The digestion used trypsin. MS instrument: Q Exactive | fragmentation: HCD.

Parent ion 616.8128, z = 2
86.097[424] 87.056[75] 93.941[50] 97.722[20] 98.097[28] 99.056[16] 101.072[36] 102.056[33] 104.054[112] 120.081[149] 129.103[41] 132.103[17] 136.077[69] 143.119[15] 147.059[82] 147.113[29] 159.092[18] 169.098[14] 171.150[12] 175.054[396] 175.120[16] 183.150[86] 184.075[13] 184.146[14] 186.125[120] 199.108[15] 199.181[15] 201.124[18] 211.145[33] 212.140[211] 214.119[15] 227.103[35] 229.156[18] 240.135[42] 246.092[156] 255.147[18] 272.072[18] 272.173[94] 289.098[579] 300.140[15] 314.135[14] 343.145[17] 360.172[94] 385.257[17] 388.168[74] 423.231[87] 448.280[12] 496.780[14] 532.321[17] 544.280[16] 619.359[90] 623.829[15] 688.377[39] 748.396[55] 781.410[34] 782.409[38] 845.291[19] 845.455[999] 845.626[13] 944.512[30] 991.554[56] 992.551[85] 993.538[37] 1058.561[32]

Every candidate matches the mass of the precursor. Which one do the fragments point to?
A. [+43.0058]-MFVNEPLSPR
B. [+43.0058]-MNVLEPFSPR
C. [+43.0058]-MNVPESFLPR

It's C: [+43.0058]-MNVPESFLPR.

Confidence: 90%
Annotated peaks:
86.097  imm(L/I)
87.056  imm(N)
102.056  imm(E)
104.054  imm(M)
120.081  imm(F)
147.059  a1
175.054  b1
175.120  y1
183.150  internal LP-CO
186.125  internal NV-CO
199.108  internal PE-CO
211.145  internal LP
214.119  internal NV
227.103  internal PE
255.147  y2-NH3
272.072  b2-NH3
272.173  y2
289.098  b2
314.135  internal PES
360.172  a3
385.257  y3
388.168  b3
423.231  y7++
532.321  y4
619.359  y5
748.396  y6
845.455  y7
1058.561  y9